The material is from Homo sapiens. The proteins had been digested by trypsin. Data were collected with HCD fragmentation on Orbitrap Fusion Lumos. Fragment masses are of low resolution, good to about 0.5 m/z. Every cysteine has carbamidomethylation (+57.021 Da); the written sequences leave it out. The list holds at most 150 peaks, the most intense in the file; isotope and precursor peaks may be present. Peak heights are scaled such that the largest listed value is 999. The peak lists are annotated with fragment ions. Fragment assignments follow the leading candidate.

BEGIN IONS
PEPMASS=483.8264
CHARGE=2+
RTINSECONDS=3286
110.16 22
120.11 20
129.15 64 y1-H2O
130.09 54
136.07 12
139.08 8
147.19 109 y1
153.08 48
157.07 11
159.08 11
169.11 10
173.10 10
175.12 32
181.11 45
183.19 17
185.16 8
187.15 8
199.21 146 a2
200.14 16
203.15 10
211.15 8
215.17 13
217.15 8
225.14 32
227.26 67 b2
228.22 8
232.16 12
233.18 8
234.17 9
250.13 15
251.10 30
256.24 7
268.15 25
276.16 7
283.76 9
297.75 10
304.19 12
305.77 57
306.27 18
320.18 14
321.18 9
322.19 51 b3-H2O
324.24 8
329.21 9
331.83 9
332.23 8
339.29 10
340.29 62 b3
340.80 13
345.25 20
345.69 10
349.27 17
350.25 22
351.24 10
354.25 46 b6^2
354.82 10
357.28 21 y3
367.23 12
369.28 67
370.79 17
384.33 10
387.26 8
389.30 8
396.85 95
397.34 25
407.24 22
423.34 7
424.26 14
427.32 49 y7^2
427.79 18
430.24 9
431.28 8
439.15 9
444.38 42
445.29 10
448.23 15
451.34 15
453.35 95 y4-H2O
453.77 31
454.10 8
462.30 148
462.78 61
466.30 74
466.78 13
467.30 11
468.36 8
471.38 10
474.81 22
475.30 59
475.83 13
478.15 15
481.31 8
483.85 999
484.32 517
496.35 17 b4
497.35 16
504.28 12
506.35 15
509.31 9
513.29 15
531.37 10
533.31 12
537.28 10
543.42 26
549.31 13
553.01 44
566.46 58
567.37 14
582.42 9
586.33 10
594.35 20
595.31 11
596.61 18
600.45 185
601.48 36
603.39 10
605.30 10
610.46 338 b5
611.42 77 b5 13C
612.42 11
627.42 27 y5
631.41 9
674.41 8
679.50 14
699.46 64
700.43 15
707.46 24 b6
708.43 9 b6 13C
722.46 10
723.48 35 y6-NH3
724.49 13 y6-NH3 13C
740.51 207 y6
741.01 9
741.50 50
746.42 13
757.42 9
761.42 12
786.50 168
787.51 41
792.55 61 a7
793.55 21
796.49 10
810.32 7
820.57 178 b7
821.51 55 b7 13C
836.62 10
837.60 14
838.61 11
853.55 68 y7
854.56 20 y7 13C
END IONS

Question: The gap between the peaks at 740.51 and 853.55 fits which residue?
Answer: The distance between the peaks is 113.04, which fits the residue mass of leucine or isoleucine (L/I), 113.08.

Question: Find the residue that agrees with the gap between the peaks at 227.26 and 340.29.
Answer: gap=113.03; residue=leucine or isoleucine (L/I); residue mass=113.08

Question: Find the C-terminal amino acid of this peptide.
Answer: Lysine (K).

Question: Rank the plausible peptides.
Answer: IIIRNPIK (99%)

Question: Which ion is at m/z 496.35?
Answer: m/z: 496.35 | Ion: b4 | Description: the first 4 residues (IIIR), charge 1+